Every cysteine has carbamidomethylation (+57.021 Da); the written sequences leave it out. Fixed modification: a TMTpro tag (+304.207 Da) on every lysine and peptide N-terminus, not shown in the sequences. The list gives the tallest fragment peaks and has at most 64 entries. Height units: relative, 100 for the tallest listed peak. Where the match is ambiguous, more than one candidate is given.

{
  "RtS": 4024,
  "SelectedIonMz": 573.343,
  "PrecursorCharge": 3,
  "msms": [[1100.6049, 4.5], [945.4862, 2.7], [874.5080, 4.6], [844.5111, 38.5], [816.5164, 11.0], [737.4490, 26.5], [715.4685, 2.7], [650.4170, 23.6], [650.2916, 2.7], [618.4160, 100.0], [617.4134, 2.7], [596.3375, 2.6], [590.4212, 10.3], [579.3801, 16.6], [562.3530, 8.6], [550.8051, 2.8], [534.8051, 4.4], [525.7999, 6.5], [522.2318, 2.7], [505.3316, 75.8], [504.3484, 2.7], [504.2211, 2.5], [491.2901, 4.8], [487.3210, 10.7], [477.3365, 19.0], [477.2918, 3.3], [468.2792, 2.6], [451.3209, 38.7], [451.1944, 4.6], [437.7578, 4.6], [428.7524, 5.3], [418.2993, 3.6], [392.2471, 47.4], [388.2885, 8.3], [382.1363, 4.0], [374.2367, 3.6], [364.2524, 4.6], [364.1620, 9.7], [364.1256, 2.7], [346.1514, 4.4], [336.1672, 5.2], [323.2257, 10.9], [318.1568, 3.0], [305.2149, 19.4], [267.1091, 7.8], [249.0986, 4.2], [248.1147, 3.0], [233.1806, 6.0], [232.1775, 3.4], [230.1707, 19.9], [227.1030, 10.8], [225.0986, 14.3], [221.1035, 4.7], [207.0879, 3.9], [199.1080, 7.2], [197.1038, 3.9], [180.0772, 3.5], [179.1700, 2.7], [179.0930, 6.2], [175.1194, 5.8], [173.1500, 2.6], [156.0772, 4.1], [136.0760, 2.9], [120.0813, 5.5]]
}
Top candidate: SILPEHSAQK
Estimated confidence: firm
Chemical formula: C64[13C]14H130N16[15N]4O22; Share of listed intensity explained: 81%; Bonds covered: 9 of 9; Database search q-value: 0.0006; From protein: Apoptotic chromatin condensation inducer in the nucleus (Acin1, E9PST5); Protein positions: 508-517
Labelled peaks: b(3) at 618.4160; b(2) at 505.3316; b(1) at 392.2471; y(1) at 451.3209; b(5) at 844.5111; y(4) at 737.4490; y(3) at 650.4170; whole tag at 305.2149; a(2) at 477.3365; y(2) at 579.3801; internal HS at 225.0986; a(5) at 816.5164; internal PE at 227.1030; b(2)-H2O at 487.3210; a(3) at 590.4212; internal PEH at 364.1620; y(2)-NH3 at 562.3530; internal EH at 267.1091; internal PE-CO at 199.1080; b(7)-H2O++ at 525.7999; y(5)-H2O++ at 428.7524; b(6)++ at 491.2901; a(1) at 364.2524; y(5) at 874.5080; internal PEHS at 451.1944; y(5)++ at 437.7578; y(7) at 1100.6049; internal PEH-H2O at 346.1514; b(7)++ at 534.8051; internal EH-H2O at 249.0986; internal HS-H2O at 207.0879; internal HS-CO at 197.1038; y(7)++ at 550.8051; internal PEHSA at 522.2318; internal PEHSAQ at 650.2916; b(4) at 715.4685

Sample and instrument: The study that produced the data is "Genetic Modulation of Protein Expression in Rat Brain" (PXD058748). Sampled organism(s): Rattus norvegicus. Sample conditions: material: whole brain. Peptides were produced with trypsin as the protease. Instrument used: Orbitrap Fusion. Fragmentation used: HCD.